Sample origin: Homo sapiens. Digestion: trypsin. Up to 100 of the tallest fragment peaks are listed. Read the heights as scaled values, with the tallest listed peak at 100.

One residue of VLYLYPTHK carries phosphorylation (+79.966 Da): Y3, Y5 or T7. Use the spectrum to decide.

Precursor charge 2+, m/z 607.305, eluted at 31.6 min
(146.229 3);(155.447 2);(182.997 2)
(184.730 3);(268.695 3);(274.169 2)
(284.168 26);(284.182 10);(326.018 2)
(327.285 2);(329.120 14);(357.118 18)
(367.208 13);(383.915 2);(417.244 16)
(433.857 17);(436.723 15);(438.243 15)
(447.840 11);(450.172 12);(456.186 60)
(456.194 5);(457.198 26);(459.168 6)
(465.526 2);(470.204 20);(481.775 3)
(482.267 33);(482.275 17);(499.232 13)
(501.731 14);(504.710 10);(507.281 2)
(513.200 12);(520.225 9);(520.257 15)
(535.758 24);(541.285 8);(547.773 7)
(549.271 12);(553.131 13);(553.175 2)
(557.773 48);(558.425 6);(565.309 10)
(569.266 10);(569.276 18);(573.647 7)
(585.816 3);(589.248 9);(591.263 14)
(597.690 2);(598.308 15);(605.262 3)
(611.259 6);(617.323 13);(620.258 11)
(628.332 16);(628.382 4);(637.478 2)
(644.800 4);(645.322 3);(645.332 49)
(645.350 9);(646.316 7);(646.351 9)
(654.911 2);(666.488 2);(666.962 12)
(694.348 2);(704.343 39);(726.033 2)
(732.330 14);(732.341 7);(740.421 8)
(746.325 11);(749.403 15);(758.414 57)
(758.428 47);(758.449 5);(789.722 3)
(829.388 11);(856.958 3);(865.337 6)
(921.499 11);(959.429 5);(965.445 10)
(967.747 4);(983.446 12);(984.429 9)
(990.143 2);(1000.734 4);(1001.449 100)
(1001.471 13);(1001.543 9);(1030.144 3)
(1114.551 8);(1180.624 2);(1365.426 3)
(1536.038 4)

The modification must be on Y3, not on Y5, to fit b3 at 456.186, y5 at 645.332 and y6 at 758.414. There is a fit between b3 at 456.186, y5 at 645.332 and y6 at 758.414 and Y3, and none between b3 at 456.186, y5 at 645.332 and y6 at 758.414 and T7. The modification sits at Y3, so the peptide is VLY[Phospho]LYPTHK.

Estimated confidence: very high, 99%
Assignments:
mz,ion
1001.449,y7
456.186,b3
758.414,y6
645.332,y5
557.773,y8 2+
704.343,a5
284.168,y2
470.204,internal-LY[Phospho]L
569.276,b4
482.275,y4
598.308,prec-H2O 2+
367.208,y3-H2O
499.232,internal-YPTH
983.446,y7-H2O
829.388,b6
984.429,y7-NH3
740.421,y6-H2O
1114.551,y8
732.341,b5